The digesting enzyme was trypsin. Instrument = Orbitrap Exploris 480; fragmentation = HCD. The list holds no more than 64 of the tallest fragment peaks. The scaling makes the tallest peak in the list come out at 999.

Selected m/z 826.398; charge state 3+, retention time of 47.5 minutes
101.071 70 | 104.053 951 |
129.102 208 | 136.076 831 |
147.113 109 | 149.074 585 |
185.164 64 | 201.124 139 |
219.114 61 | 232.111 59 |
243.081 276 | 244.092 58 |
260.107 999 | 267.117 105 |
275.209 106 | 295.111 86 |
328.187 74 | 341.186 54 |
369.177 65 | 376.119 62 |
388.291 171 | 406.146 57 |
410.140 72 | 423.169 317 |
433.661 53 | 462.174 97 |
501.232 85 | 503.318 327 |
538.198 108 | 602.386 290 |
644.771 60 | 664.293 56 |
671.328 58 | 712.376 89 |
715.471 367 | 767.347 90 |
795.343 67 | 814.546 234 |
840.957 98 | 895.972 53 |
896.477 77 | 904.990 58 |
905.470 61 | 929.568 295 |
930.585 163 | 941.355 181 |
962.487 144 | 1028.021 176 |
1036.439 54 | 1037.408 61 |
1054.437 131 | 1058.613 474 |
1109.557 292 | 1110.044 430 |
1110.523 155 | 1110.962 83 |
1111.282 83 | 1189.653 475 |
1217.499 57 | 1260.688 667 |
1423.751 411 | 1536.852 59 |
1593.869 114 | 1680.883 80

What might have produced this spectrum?
MQYMDQSGLYAMEDVLVDLKK
Reliability: almost certain
Runners-up: none found

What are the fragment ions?
260.107 -> b2, 104.053 -> imm. M, 136.076 -> imm. Y, 1260.688 -> y11, 1189.653 -> y10, 1058.613 -> y9, 1423.751 -> y12, 715.471 -> y6, 503.318 -> y4, 423.169 -> b3, 929.568 -> y8, 1109.557 -> y19++, 602.386 -> y5, 243.081 -> b2-NH3, 814.546 -> y7, 129.102 -> y1-H2O, 941.355 -> b8, 1028.021 -> y18++, 388.291 -> y3, 962.487 -> y17++, 1054.437 -> b9, 1593.869 -> y14, 147.113 -> y1, 538.198 -> int(QYMD), 275.209 -> y2, 267.117 -> int(YM-CO), 840.957 -> y15++, 712.376 -> y12++, 295.111 -> int(YM), 1680.883 -> y15, 896.477 -> y16-NH3++, 328.187 -> int(DVL), 410.140 -> int(YMD), 101.071 -> imm. Q, 376.119 -> int(MED), 1037.408 -> b9-NH3, 1536.852 -> y13, 232.111 -> a2, 244.092 -> int(DQ), 904.990 -> y16++, 1217.499 -> b10, 406.146 -> b3-NH3, 1036.439 -> b9-H2O, 895.972 -> y16-H2O++